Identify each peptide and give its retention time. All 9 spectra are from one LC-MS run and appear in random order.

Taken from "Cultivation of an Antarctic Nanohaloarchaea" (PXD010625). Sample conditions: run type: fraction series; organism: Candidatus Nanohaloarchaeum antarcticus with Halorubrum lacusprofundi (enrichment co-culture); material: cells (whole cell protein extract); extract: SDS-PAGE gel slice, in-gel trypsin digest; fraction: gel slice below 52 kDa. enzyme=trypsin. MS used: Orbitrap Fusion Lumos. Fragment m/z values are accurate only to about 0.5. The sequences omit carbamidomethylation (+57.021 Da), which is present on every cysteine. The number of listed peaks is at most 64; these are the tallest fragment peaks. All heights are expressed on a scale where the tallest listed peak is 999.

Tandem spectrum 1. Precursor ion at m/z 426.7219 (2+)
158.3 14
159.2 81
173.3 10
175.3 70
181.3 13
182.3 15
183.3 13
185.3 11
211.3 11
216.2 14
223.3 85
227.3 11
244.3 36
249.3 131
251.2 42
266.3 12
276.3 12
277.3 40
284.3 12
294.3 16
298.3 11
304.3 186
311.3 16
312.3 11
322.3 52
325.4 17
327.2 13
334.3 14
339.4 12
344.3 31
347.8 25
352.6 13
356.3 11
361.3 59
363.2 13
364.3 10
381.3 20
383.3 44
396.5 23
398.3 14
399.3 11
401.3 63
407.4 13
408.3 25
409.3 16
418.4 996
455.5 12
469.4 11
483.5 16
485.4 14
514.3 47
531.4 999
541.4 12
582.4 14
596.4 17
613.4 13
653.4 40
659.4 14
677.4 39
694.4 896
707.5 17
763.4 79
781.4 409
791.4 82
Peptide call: ASYLGWR [0.99]
Ion assignments: {"y1": 175.3, "b3-H2O": 304.3, "b3": 322.3, "y2-NH3": 344.3, "y5²⁺": 347.8, "y2": 361.3, "y3-NH3": 401.3, "y4-NH3": 514.3, "y4": 531.4, "y5-NH3": 677.4, "y5": 694.4, "y6-H2O": 763.4, "y6": 781.4}
RT: 30.1 min

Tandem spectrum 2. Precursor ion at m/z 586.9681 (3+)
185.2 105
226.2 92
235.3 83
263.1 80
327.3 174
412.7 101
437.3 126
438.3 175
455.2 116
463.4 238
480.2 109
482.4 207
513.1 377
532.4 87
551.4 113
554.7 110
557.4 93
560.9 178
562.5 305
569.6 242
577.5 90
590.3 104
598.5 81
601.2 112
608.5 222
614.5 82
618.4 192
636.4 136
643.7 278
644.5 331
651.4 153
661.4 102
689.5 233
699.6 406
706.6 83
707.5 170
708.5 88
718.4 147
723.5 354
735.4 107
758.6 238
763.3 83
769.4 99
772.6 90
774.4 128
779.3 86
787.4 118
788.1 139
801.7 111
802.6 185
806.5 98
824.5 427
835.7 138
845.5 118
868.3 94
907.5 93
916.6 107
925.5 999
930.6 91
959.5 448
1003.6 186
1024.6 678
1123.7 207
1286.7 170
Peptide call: ENTQYVVTTDGLYKK [0.99]
Ion assignments: {"b2-H2O": 226.2, "b3-H2O": 327.3, "y7²⁺": 412.7, "y3": 438.3, "b4-H2O": 455.2, "y8²⁺": 463.4, "y9²⁺": 513.1, "y4": 551.4, "y10²⁺": 562.5, "y5": 608.5, "b5-H2O": 618.4, "b5": 636.4, "y11²⁺": 643.7, "b12²⁺": 661.4, "b6-NH3": 718.4, "y6": 723.5, "b6": 735.4, "y13²⁺": 758.6, "y7": 824.5, "y8-H2O or a8": 907.5, "y8": 925.5, "y9": 1024.6, "y10": 1123.7, "y11": 1286.7}
RT: 27.9 min

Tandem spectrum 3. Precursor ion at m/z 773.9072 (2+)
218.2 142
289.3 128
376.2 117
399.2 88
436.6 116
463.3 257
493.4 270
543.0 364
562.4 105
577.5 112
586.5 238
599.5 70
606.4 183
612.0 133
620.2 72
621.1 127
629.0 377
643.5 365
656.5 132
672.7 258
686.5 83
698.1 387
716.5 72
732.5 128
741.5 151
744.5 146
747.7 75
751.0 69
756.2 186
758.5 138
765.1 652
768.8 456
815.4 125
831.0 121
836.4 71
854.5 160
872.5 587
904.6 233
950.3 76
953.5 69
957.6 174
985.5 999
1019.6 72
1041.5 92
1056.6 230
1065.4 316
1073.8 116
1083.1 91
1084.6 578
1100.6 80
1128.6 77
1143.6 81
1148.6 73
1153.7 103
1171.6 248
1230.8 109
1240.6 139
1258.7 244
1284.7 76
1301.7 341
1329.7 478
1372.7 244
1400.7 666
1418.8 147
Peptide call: RLEEDTAGLVSSAAK [0.99]
Ion assignments: {"y2": 218.2, "y3": 289.3, "y4": 376.2, "b3": 399.2, "y5": 463.3, "b9²⁺": 493.4, "b10²⁺": 543.0, "y6": 562.4, "b11²⁺": 586.5, "b5": 643.5, "a6": 716.5, "y8": 732.5, "b6": 744.5, "prec-H2O²⁺": 765.1, "b7": 815.4, "b8-H2O": 854.5, "b8": 872.5, "y10": 904.6, "b9": 985.5, "y11": 1019.6, "a10": 1056.6, "b10": 1084.6, "a11": 1143.6, "y12": 1148.6, "b11-H2O": 1153.7, "b11": 1171.6, "b12-H2O": 1240.6, "b12": 1258.7, "b13": 1329.7, "y14-H2O or a14": 1372.7, "b14": 1400.7}
RT: 26.7 min

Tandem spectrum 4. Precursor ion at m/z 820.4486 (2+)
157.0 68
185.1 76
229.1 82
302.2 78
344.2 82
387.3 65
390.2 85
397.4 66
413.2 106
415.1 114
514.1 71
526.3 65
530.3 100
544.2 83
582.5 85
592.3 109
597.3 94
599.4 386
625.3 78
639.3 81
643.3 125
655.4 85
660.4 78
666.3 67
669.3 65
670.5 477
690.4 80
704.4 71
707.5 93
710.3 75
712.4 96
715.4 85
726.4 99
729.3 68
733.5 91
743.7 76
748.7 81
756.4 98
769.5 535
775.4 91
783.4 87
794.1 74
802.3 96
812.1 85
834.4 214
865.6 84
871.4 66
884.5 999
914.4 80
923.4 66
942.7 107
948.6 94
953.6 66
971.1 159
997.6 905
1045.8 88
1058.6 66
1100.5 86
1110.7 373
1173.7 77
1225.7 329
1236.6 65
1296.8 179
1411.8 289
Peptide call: VEDADLLDVAPTLLR [0.99]
Ion assignments: {"y1-H2O": 157.0, "b2": 229.1, "b3": 344.2, "a4": 387.3, "b4": 415.1, "b5": 530.3, "y5": 599.4, "b6-H2O": 625.3, "b6": 643.3, "y6": 670.5, "b7": 756.4, "y7": 769.5, "b8": 871.4, "y8": 884.5, "y9": 997.6, "y10": 1110.7, "y11": 1225.7, "y12": 1296.8, "y13": 1411.8}
RT: 39.9 min

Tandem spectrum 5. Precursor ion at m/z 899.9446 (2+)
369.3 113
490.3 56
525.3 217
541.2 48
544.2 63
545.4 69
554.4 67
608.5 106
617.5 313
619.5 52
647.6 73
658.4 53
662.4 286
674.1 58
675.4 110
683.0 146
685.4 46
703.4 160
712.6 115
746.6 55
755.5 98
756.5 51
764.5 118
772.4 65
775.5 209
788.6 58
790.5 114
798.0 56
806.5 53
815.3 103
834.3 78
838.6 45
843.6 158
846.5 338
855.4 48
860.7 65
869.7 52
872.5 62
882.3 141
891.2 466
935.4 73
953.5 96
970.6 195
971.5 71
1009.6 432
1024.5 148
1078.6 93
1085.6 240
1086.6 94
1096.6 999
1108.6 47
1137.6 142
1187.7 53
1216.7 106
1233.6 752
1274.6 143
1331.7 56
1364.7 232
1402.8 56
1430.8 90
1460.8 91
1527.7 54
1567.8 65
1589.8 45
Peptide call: IGTYMHSYALHGVHGR [0.99]
Ion assignments: {"y3": 369.3, "y5": 525.3, "y11-H2O²⁺": 608.5, "y11²⁺": 617.5, "y6": 662.4, "a6": 675.4, "y12²⁺": 683.0, "b6-H2O": 685.4, "b6": 703.4, "y13-H2O²⁺": 755.5, "y13²⁺": 764.5, "b7-H2O": 772.4, "y7": 775.5, "b7": 790.5, "y14²⁺": 815.3, "y15²⁺": 843.6, "y8": 846.5, "prec-H2O²⁺": 891.2, "b8-H2O": 935.4, "b8": 953.5, "y9": 1009.6, "b9": 1024.5, "y10-H2O": 1078.6, "y10": 1096.6, "b10": 1137.6, "y11-NH3": 1216.7, "y11": 1233.6, "b11": 1274.6, "b12": 1331.7, "y12": 1364.7, "a13": 1402.8, "b13": 1430.8, "y13": 1527.7, "b14": 1567.8}
RT: 25.2 min

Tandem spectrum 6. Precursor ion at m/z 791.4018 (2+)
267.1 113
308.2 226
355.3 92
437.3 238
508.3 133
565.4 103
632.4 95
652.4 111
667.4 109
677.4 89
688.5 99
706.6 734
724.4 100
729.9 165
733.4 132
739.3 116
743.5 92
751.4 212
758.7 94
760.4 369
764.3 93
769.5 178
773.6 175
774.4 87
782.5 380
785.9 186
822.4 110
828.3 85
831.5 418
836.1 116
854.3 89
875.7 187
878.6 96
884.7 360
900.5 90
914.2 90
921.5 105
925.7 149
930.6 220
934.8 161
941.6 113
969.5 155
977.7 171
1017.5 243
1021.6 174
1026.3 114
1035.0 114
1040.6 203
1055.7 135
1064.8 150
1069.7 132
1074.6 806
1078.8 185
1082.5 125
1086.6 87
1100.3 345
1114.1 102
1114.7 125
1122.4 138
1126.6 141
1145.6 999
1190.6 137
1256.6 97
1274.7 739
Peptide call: AVHEAGSVAGAASELGR [0.99]
Ion assignments: {"b3": 308.2, "b4": 437.3, "b5": 508.3, "b6": 565.4, "y6": 632.4, "b7": 652.4, "y15²⁺": 706.6, "b8-H2O": 733.4, "b8": 751.4, "y8": 760.4, "prec-H2O²⁺": 782.5, "b9": 822.4, "y9": 831.5, "y10": 930.6, "y11": 1017.5, "b12": 1021.6, "y12": 1074.6, "y13": 1145.6, "y14-H2O": 1256.6, "y14": 1274.7}
RT: 26.1 min

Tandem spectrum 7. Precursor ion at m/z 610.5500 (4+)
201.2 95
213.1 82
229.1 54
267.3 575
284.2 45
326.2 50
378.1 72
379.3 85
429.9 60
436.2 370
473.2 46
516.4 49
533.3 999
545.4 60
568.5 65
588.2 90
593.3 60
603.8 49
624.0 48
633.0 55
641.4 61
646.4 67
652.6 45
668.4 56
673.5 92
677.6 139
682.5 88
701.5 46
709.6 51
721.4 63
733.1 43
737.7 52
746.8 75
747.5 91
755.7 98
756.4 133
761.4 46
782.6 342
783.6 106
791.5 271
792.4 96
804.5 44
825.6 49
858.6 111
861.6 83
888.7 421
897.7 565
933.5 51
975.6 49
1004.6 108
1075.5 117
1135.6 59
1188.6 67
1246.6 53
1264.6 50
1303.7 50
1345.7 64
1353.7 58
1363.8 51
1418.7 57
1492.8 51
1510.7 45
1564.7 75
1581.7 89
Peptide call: EVFDDLAAEHHVFAPDLPGFGR [0.99]
Ion assignments: {"a2": 201.2, "b2": 229.1, "y5²⁺": 267.3, "y3": 379.3, "y8²⁺": 429.9, "y4": 436.2, "b4-H2O": 473.2, "y5-NH3": 516.4, "y5": 533.3, "b5-H2O or y11²⁺": 588.2, "b11²⁺": 633.0, "y6": 646.4, "b12-H2O²⁺": 673.5, "b12²⁺": 682.5, "b13²⁺ or b21³⁺": 755.7, "y7": 761.4, "b14-H2O²⁺": 782.6, "b14²⁺": 791.5, "y15²⁺": 825.6, "y8": 858.6, "b16-H2O²⁺": 888.7, "b16²⁺": 897.7, "b11-H2O": 1246.6, "b11": 1264.6, "b12-H2O": 1345.7, "b12": 1363.8, "b13-H2O": 1492.8, "b13": 1510.7, "b14": 1581.7}
RT: 36.6 min

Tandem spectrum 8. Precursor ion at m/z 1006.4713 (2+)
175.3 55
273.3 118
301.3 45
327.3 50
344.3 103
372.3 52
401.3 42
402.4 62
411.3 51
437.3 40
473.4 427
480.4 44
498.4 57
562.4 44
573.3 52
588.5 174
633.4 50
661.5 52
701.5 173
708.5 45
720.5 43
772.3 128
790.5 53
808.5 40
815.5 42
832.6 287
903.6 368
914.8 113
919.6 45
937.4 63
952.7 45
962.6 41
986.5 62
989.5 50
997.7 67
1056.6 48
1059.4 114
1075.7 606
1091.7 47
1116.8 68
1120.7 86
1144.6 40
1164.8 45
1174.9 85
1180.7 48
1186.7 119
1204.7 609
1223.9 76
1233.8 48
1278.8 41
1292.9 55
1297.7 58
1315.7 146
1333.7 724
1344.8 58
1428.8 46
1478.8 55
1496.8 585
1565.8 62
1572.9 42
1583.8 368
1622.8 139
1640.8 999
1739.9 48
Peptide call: ASGGVGSYEEATAMLDAGAVR [0.99]
Ion assignments: {"y1": 175.3, "b4": 273.3, "y3-H2O": 327.3, "a5": 344.3, "b5": 372.3, "a6": 401.3, "y4": 402.4, "b6-H2O": 411.3, "y5": 473.4, "b7-H2O": 498.4, "y6": 588.5, "b8-H2O": 661.5, "y7": 701.5, "b9-H2O": 790.5, "b9": 808.5, "y8-NH3": 815.5, "y8": 832.6, "y9": 903.6, "b10-H2O": 919.6, "b10": 937.4, "y10-H2O": 986.5, "prec-H2O²⁺": 997.7, "y11": 1075.7, "b12-H2O": 1091.7, "b13": 1180.7, "y12-H2O": 1186.7, "y12": 1204.7, "y13-H2O": 1315.7, "y13": 1333.7, "y14-H2O": 1478.8, "y14": 1496.8, "y15-H2O": 1565.8, "y15": 1583.8, "y16-H2O": 1622.8, "y16": 1640.8, "y17": 1739.9}
RT: 34.7 min

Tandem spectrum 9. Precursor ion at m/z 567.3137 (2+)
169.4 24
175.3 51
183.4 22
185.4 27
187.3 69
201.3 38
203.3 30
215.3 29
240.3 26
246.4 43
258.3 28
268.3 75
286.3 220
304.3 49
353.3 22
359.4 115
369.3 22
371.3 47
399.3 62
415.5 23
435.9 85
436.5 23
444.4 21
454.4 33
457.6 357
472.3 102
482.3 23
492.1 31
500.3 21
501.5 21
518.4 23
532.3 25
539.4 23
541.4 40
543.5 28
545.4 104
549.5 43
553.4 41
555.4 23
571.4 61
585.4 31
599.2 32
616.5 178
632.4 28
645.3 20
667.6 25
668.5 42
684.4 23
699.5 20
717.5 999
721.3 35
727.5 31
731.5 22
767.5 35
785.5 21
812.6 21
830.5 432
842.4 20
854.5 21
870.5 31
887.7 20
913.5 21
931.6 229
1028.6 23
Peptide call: DSTLTAWLVK [0.99]
Ion assignments: {"b2": 203.3, "y2": 246.4, "b3-H2O": 286.3, "b3": 304.3, "y3": 359.4, "b4-H2O": 399.3, "y8-H2O²⁺": 457.6, "b5-H2O": 500.3, "b5": 518.4, "y4": 545.4, "b6-H2O": 571.4, "y5": 616.5, "y6-H2O": 699.5, "y6": 717.5, "y7-H2O": 812.6, "y7": 830.5, "b8-H2O": 870.5, "y8-H2O": 913.5, "y8": 931.6}
RT: 36.9 min